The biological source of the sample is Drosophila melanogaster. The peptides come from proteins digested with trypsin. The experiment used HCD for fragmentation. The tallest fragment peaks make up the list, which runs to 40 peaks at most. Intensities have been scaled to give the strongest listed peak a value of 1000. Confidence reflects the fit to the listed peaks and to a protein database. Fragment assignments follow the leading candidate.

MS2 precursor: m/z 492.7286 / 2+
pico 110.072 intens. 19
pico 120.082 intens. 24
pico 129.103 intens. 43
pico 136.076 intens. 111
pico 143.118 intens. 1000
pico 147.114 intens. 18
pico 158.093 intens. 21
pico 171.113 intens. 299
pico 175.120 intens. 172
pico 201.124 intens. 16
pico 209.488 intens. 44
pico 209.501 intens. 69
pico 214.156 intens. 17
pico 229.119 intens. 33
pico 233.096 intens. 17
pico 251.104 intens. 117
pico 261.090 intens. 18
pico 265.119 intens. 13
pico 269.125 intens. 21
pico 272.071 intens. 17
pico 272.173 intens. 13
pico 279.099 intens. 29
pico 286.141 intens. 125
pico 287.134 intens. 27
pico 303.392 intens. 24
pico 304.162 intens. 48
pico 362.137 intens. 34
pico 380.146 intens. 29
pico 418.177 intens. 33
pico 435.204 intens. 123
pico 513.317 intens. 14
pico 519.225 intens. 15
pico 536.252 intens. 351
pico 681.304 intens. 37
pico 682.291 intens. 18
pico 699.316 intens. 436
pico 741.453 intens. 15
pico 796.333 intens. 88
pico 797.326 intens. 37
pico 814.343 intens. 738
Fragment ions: 143.12 -> a2; 814.34 -> y6; 699.32 -> y5; 536.25 -> y4; 171.11 -> b2; 175.12 -> y1; 286.14 -> b3; 435.20 -> y3; 251.10 -> internal-DY-CO; 136.08 -> immonium Y; 796.33 -> y6-H2O; 304.16 -> y2; 362.14 -> internal-TME; 418.18 -> y3-NH3; 229.12 -> internal-LD; 380.15 -> internal-DYT; 279.10 -> internal-DY; 287.13 -> y2-NH3; 158.09 -> y1-NH3; 682.29 -> y5-NH3; 261.09 -> internal-ME; 233.10 -> internal-TM; 201.12 -> internal-LD-CO; 519.23 -> y4-NH3; 265.12 -> internal-YT
Best match: GLDYTMER
Match probability: 99%
Runners-up: none
Precursor error: +4.5 ppm | Matched intensity: 90% | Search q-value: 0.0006 | Species: Drosophila melanogaster